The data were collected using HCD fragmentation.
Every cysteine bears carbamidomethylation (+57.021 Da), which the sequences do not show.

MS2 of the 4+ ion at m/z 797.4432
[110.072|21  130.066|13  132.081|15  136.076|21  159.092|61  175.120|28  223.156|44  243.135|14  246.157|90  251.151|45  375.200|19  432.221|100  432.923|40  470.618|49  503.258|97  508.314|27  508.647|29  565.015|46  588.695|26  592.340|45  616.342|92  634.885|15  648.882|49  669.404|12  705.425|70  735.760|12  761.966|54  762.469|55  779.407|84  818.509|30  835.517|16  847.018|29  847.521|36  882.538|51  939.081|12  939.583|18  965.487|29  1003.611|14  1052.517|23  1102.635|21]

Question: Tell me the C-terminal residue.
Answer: The residue is arginine (R).

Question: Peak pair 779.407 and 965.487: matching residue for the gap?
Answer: Gap of 186.080 observed, consistent with residue mass 186.079 for tryptophan (W).

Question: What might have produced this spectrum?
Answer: {"HITTLLRPGGHLLLIGALEESWYLAGEAR": "99%"}

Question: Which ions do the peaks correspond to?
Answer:
  110.072 imm(H)
  136.076 imm(Y)
  159.092 imm(W)
  175.120 y1
  223.156 a2
  243.135 int LE
  246.157 y2
  251.151 b2
  375.200 y3
  432.221 y4
  432.923 b12^3
  470.618 b13^3
  503.258 y5
  508.314 b14^3
  508.647 b14^3 isotope
  565.015 b16^3
  588.695 b17^3
  592.340 b11^2
  616.342 y6
  648.882 b12^2
  669.404 b19^3
  705.425 b13^2
  761.966 b14^2
  762.469 b14^2 isotope
  779.407 y7
  818.509 b15^2
  835.517 b7
  847.018 b16^2
  847.521 b16^2 isotope
  882.538 b17^2
  939.081 b18^2
  939.583 b18^2 isotope
  965.487 y8
  1003.611 b19^2
  1052.517 y9
  1102.635 b21-18^2

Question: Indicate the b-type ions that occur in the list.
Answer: b2, b7, b11, b12, b13, b14, b15, b16, b17, b18 and b19.

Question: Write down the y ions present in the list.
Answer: y1, y2, y3, y4, y5, y6, y7, y8 and y9.

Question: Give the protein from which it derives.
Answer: Phenylethanolamine N-methyltransferase (PNMT, P11086), residues 200 to 228.

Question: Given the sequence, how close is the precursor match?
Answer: Calc. m/z 797.4410, error +2.7 ppm.